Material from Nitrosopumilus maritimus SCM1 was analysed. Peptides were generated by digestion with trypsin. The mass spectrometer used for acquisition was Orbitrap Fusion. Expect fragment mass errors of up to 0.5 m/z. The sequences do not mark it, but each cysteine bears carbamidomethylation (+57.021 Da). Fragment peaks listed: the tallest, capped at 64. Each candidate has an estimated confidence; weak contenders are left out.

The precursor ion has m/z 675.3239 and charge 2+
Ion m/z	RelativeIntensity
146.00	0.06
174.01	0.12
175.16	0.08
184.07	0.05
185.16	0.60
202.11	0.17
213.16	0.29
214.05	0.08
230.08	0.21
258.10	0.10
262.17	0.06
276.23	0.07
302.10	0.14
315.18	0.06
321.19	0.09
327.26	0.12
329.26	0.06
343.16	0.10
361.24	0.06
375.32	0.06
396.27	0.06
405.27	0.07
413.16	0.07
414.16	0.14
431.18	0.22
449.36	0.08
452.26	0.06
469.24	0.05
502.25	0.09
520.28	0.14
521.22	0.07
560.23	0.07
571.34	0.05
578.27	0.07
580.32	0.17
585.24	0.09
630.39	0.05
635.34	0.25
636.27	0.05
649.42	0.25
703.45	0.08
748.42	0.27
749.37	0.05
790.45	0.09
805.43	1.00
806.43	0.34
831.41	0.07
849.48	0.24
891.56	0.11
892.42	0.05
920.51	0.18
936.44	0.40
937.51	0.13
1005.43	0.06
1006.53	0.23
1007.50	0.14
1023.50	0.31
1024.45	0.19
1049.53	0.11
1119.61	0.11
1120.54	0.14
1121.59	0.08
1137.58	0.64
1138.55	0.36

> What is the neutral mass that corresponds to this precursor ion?
1348.633 Da = 2 × (m/z − 1.00728).

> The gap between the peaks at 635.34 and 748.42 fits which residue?
The observed gap, 113.08, agrees with the residue mass of leucine or isoleucine (L/I), 113.08.

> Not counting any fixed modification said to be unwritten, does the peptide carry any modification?
No modification to report.

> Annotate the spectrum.
175.16 is y1 | 276.23 is y2 | 405.27 is y3 | 520.28 is y4 | 635.34 is y5 | 748.42 is y6 | 805.43 is y7 | 936.44 is y8 | 1023.50 is y9 | 1137.58 is y10 | 213.16 is b2 | 327.26 is b3 | 414.16 is b4 | 502.25 is y4-H2O | 1005.43 is y9-H2O | 1006.53 is y9-NH3 | 1119.61 is y10-H2O | 1120.54 is y10-NH3 | 396.27 is b4-H2O | 585.24 is b6-NH3 | 185.16 is a2 | 636.27 is y5 iso1 | 749.37 is y6 iso1 | 806.43 is y7 iso1 | 937.51 is y8 iso1 | 1007.50 is y9-NH3 iso1 | 1024.45 is y9 iso1 | 1121.59 is y10-NH3 iso1 | 1138.55 is y10 iso1

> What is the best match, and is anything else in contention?
LVNSMGIDDETR, probability 99%

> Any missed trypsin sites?
Count: 0.